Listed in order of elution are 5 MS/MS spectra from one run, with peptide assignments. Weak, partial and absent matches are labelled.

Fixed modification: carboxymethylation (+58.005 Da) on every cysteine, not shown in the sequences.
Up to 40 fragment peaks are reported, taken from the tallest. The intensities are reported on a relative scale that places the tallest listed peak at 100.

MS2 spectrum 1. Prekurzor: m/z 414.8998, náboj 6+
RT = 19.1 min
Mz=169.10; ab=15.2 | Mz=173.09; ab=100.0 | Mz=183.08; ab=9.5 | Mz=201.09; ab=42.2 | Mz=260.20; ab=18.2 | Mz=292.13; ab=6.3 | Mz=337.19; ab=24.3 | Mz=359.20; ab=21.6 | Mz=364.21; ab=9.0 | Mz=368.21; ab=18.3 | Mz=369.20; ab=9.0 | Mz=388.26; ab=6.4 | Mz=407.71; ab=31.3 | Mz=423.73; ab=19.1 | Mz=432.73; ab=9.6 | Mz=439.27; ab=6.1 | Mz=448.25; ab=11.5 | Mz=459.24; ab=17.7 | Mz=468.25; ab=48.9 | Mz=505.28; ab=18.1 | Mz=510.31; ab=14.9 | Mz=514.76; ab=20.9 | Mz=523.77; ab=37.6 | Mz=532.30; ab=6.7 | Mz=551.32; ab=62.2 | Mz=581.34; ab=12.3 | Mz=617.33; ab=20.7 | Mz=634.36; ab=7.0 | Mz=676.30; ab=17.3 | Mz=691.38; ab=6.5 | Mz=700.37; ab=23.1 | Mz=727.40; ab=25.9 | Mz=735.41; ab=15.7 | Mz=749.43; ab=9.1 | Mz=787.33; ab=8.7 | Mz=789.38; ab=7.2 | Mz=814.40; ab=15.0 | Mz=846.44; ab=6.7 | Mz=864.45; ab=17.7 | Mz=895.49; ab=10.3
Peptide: KPAAAAAPAPAPAPAPAPAPAPPKEEK - good, 90%
Elemental formula: C114H182N30O32; Intensity explained: 14%; Observed mass: 2483.355 Da
Identified fragments:
Mz=169.10; ab=15.2; id=n/a | Mz=173.09; ab=100.0; id=n/a | Mz=183.08; ab=9.5; id=n/a | Mz=201.09; ab=42.2; id=n/a | Mz=260.20; ab=18.2; id=n/a | Mz=292.13; ab=6.3; id=n/a | Mz=337.19; ab=24.3; id=n/a | Mz=359.20; ab=21.6; id=n/a | Mz=364.21; ab=9.0; id=y6^2 | Mz=368.21; ab=18.3; id=n/a | Mz=369.20; ab=9.0; id=n/a | Mz=388.26; ab=6.4; id=n/a | Mz=407.71; ab=31.3; id=n/a | Mz=423.73; ab=19.1; id=n/a | Mz=432.73; ab=9.6; id=n/a | Mz=439.27; ab=6.1; id=b5 | Mz=448.25; ab=11.5; id=y8^2 | Mz=459.24; ab=17.7; id=n/a | Mz=468.25; ab=48.9; id=n/a | Mz=505.28; ab=18.1; id=n/a | Mz=510.31; ab=14.9; id=b6 | Mz=514.76; ab=20.9; id=n/a | Mz=523.77; ab=37.6; id=n/a | Mz=532.30; ab=6.7; id=y10^2 | Mz=551.32; ab=62.2; id=n/a | Mz=581.34; ab=12.3; id=b7 | Mz=617.33; ab=20.7; id=n/a | Mz=634.36; ab=7.0; id=n/a | Mz=676.30; ab=17.3; id=n/a | Mz=691.38; ab=6.5; id=y14-H2O^2 | Mz=700.37; ab=23.1; id=n/a | Mz=727.40; ab=25.9; id=y6 | Mz=735.41; ab=15.7; id=n/a | Mz=749.43; ab=9.1; id=b9 | Mz=787.33; ab=8.7; id=n/a | Mz=789.38; ab=7.2; id=n/a | Mz=814.40; ab=15.0; id=n/a | Mz=846.44; ab=6.7; id=n/a | Mz=864.45; ab=17.7; id=n/a | Mz=895.49; ab=10.3; id=y8

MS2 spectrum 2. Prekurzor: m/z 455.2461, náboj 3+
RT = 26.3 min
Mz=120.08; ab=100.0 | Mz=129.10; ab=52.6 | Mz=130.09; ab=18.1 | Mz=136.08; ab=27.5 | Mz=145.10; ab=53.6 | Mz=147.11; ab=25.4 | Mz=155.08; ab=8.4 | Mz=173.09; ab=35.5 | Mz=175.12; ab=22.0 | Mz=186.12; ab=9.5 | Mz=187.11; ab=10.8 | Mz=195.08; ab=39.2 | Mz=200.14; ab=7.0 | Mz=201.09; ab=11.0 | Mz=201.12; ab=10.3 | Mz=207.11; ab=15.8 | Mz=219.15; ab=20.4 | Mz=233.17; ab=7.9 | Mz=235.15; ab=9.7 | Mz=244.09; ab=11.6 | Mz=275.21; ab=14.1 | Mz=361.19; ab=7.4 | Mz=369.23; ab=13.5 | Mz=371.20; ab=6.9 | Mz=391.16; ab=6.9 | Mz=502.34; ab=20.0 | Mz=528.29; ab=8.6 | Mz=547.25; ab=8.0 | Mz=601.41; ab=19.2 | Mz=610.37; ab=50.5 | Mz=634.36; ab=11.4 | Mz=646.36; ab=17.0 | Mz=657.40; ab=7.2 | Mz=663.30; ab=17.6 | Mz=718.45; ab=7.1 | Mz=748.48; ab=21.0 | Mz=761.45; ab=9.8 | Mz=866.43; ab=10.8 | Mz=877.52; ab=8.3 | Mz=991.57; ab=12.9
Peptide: TAAENEFVNLKK - firm, 99%
Elemental formula: C60H98N16O20; Intensity explained: 55%; Observed mass: 1362.716 Da
Identified fragments:
Mz=120.08; ab=100.0; id=immonium F | Mz=129.10; ab=52.6; id=y1-H2O | Mz=130.09; ab=18.1; id=y1-NH3 | Mz=136.08; ab=27.5; id=n/a | Mz=145.10; ab=53.6; id=a2 | Mz=147.11; ab=25.4; id=y1 | Mz=155.08; ab=8.4; id=b2-H2O | Mz=173.09; ab=35.5; id=b2 | Mz=175.12; ab=22.0; id=n/a | Mz=186.12; ab=9.5; id=n/a | Mz=187.11; ab=10.8; id=n/a | Mz=195.08; ab=39.2; id=n/a | Mz=200.14; ab=7.0; id=n/a | Mz=201.09; ab=11.0; id=internal-AE | Mz=201.12; ab=10.3; id=n/a | Mz=207.11; ab=15.8; id=n/a | Mz=219.15; ab=20.4; id=n/a | Mz=233.17; ab=7.9; id=n/a | Mz=235.15; ab=9.7; id=n/a | Mz=244.09; ab=11.6; id=internal-EN | Mz=275.21; ab=14.1; id=y2 | Mz=361.19; ab=7.4; id=internal-FVN | Mz=369.23; ab=13.5; id=n/a | Mz=371.20; ab=6.9; id=n/a | Mz=391.16; ab=6.9; id=internal-NEF | Mz=502.34; ab=20.0; id=y4 | Mz=528.29; ab=8.6; id=n/a | Mz=547.25; ab=8.0; id=n/a | Mz=601.41; ab=19.2; id=y5 | Mz=610.37; ab=50.5; id=n/a | Mz=634.36; ab=11.4; id=n/a | Mz=646.36; ab=17.0; id=n/a | Mz=657.40; ab=7.2; id=n/a | Mz=663.30; ab=17.6; id=n/a | Mz=718.45; ab=7.1; id=n/a | Mz=748.48; ab=21.0; id=y6 | Mz=761.45; ab=9.8; id=n/a | Mz=866.43; ab=10.8; id=n/a | Mz=877.52; ab=8.3; id=y7 | Mz=991.57; ab=12.9; id=y8

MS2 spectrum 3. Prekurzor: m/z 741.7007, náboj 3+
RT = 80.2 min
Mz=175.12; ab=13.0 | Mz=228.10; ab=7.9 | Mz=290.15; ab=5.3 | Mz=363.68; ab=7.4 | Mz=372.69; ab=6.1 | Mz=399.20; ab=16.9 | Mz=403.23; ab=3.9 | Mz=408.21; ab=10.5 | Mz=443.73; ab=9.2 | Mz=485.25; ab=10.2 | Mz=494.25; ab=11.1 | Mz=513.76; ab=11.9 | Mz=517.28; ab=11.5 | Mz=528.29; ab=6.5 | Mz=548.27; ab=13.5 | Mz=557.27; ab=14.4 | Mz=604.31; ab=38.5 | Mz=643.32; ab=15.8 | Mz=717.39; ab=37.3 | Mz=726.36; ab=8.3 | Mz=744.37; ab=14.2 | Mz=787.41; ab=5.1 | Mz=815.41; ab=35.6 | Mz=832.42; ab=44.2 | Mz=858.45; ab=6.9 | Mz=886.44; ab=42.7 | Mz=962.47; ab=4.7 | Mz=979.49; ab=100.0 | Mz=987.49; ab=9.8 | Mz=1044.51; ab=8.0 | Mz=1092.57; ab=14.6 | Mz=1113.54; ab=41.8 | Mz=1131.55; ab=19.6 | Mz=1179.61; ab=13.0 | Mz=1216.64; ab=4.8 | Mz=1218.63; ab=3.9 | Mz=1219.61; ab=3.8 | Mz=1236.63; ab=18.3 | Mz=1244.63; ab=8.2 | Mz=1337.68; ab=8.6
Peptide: RGTGGVDTAATGSIFDISNLDR - good, 90%
Elemental formula: C92H151N29O35; Intensity explained: 97%; Observed mass: 2222.080 Da
Identified fragments:
Mz=175.12; ab=13.0; id=y1 | Mz=228.10; ab=7.9; id=n/a | Mz=290.15; ab=5.3; id=y2 | Mz=363.68; ab=7.4; id=b8-H2O^2 | Mz=372.69; ab=6.1; id=b8^2 | Mz=399.20; ab=16.9; id=b9-H2O^2 | Mz=403.23; ab=3.9; id=y3 | Mz=408.21; ab=10.5; id=b9^2 | Mz=443.73; ab=9.2; id=b10^2 | Mz=485.25; ab=10.2; id=b11-H2O^2 | Mz=494.25; ab=11.1; id=b11^2 | Mz=513.76; ab=11.9; id=b12-H2O^2 | Mz=517.28; ab=11.5; id=y4 | Mz=528.29; ab=6.5; id=b6 | Mz=548.27; ab=13.5; id=n/a | Mz=557.27; ab=14.4; id=b13-H2O^2 | Mz=604.31; ab=38.5; id=y5 | Mz=643.32; ab=15.8; id=b7 | Mz=717.39; ab=37.3; id=y6 | Mz=726.36; ab=8.3; id=b8-H2O | Mz=744.37; ab=14.2; id=b8 | Mz=787.41; ab=5.1; id=a9 | Mz=815.41; ab=35.6; id=b9 | Mz=832.42; ab=44.2; id=y7 | Mz=858.45; ab=6.9; id=a10 | Mz=886.44; ab=42.7; id=b10 | Mz=962.47; ab=4.7; id=y8-NH3 | Mz=979.49; ab=100.0; id=y8 | Mz=987.49; ab=9.8; id=b11 | Mz=1044.51; ab=8.0; id=b12 | Mz=1092.57; ab=14.6; id=y9 | Mz=1113.54; ab=41.8; id=b13-H2O | Mz=1131.55; ab=19.6; id=b13 | Mz=1179.61; ab=13.0; id=y10 | Mz=1216.64; ab=4.8; id=a14 | Mz=1218.63; ab=3.9; id=y11-H2O | Mz=1219.61; ab=3.8; id=y11-NH3 | Mz=1236.63; ab=18.3; id=y11 | Mz=1244.63; ab=8.2; id=b14 | Mz=1337.68; ab=8.6; id=y12

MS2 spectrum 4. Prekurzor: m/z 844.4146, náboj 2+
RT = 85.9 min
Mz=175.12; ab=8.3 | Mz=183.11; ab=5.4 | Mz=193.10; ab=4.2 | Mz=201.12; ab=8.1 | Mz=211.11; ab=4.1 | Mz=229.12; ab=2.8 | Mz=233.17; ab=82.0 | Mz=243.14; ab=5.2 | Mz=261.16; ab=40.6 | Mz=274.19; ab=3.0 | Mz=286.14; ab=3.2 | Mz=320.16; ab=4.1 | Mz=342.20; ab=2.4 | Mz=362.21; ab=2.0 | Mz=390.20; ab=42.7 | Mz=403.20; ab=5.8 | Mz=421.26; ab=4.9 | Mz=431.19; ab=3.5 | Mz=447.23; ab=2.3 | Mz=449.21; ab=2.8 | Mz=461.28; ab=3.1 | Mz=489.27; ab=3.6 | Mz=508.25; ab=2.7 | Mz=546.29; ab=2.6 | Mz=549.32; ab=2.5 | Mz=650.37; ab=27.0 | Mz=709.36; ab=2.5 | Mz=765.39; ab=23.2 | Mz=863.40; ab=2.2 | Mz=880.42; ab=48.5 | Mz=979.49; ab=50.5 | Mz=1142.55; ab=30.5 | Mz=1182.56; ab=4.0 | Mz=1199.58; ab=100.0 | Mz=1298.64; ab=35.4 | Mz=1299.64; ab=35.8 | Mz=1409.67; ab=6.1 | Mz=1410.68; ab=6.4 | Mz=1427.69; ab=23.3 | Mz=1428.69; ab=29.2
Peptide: FIEVGYVDDTQFVR - fair, 65% / FLEVGYVDDTQFVR - speculative, 20%
Mass alone cannot separate the I and L versions.
Observed mass: 1686.815 Da
Identified fragments for the leading candidate:
Mz=175.12; ab=8.3; id=y1 | Mz=183.11; ab=5.4; id=n/a | Mz=193.10; ab=4.2; id=n/a | Mz=201.12; ab=8.1; id=internal-EV-CO | Mz=211.11; ab=4.1; id=internal-EV-H2O | Mz=229.12; ab=2.8; id=internal-EV | Mz=233.17; ab=82.0; id=a2 | Mz=243.14; ab=5.2; id=internal-IE | Mz=261.16; ab=40.6; id=b2 | Mz=274.19; ab=3.0; id=y2 | Mz=286.14; ab=3.2; id=internal-EVG | Mz=320.16; ab=4.1; id=internal-VGY | Mz=342.20; ab=2.4; id=internal-IEV | Mz=362.21; ab=2.0; id=a3 | Mz=390.20; ab=42.7; id=b3 | Mz=403.20; ab=5.8; id=n/a | Mz=421.26; ab=4.9; id=y3 | Mz=431.19; ab=3.5; id=n/a | Mz=447.23; ab=2.3; id=n/a | Mz=449.21; ab=2.8; id=internal-EVGY | Mz=461.28; ab=3.1; id=a4 | Mz=489.27; ab=3.6; id=b4 | Mz=508.25; ab=2.7; id=n/a | Mz=546.29; ab=2.6; id=b5 | Mz=549.32; ab=2.5; id=y4 | Mz=650.37; ab=27.0; id=y5 | Mz=709.36; ab=2.5; id=b6 | Mz=765.39; ab=23.2; id=y6 | Mz=863.40; ab=2.2; id=y7-NH3 | Mz=880.42; ab=48.5; id=y7 | Mz=979.49; ab=50.5; id=y8 | Mz=1142.55; ab=30.5; id=y9 | Mz=1182.56; ab=4.0; id=y10-NH3 | Mz=1199.58; ab=100.0; id=y10 | Mz=1298.64; ab=35.4; id=y11 | Mz=1299.64; ab=35.8; id=y11 isotope | Mz=1409.67; ab=6.1; id=y12-H2O | Mz=1410.68; ab=6.4; id=y12-H2O isotope | Mz=1427.69; ab=23.3; id=y12 | Mz=1428.69; ab=29.2; id=y12 isotope

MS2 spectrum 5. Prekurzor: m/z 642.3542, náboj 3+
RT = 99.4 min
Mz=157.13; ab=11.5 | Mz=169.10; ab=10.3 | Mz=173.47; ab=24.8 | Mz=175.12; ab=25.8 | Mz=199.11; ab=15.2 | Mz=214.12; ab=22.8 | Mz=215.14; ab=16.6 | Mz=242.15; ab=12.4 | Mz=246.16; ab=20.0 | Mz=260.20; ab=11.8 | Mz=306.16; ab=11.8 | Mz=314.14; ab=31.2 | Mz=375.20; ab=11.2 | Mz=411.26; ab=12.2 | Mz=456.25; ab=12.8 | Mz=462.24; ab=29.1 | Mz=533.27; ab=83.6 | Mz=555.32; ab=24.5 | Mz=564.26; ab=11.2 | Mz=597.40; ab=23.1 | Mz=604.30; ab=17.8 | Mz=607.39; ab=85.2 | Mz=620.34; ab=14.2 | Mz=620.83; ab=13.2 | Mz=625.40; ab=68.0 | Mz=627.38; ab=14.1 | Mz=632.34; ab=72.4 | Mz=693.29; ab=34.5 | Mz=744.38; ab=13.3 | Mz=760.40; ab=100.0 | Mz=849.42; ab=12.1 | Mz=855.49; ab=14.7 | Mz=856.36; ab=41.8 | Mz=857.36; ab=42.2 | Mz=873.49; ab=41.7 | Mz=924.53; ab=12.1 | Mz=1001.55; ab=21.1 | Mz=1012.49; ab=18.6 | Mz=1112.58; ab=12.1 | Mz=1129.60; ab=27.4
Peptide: AAALEVLQQQLQVASEAR - firm, 99%
Elemental formula: C82H141N25O28; Intensity explained: 48%; Observed mass: 1924.041 Da
Identified fragments:
Mz=157.13; ab=11.5; id=n/a | Mz=169.10; ab=10.3; id=n/a | Mz=173.47; ab=24.8; id=n/a | Mz=175.12; ab=25.8; id=y1 | Mz=199.11; ab=15.2; id=n/a | Mz=214.12; ab=22.8; id=b3 | Mz=215.14; ab=16.6; id=n/a | Mz=242.15; ab=12.4; id=internal-LQ | Mz=246.16; ab=20.0; id=y2 | Mz=260.20; ab=11.8; id=n/a | Mz=306.16; ab=11.8; id=n/a | Mz=314.14; ab=31.2; id=n/a | Mz=375.20; ab=11.2; id=y3 | Mz=411.26; ab=12.2; id=n/a | Mz=456.25; ab=12.8; id=b5 | Mz=462.24; ab=29.1; id=y4 | Mz=533.27; ab=83.6; id=y5 | Mz=555.32; ab=24.5; id=b6 | Mz=564.26; ab=11.2; id=n/a | Mz=597.40; ab=23.1; id=n/a | Mz=604.30; ab=17.8; id=n/a | Mz=607.39; ab=85.2; id=n/a | Mz=620.34; ab=14.2; id=n/a | Mz=620.83; ab=13.2; id=n/a | Mz=625.40; ab=68.0; id=n/a | Mz=627.38; ab=14.1; id=n/a | Mz=632.34; ab=72.4; id=y6 | Mz=693.29; ab=34.5; id=n/a | Mz=744.38; ab=13.3; id=n/a | Mz=760.40; ab=100.0; id=y7 | Mz=849.42; ab=12.1; id=n/a | Mz=855.49; ab=14.7; id=n/a | Mz=856.36; ab=41.8; id=n/a | Mz=857.36; ab=42.2; id=n/a | Mz=873.49; ab=41.7; id=y8 | Mz=924.53; ab=12.1; id=b9 | Mz=1001.55; ab=21.1; id=y9 | Mz=1012.49; ab=18.6; id=n/a | Mz=1112.58; ab=12.1; id=y10-NH3 | Mz=1129.60; ab=27.4; id=y10

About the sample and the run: Species: Sus scrofa. Peptides were produced with trypsin as the protease. Instrument used: Orbitrap Fusion.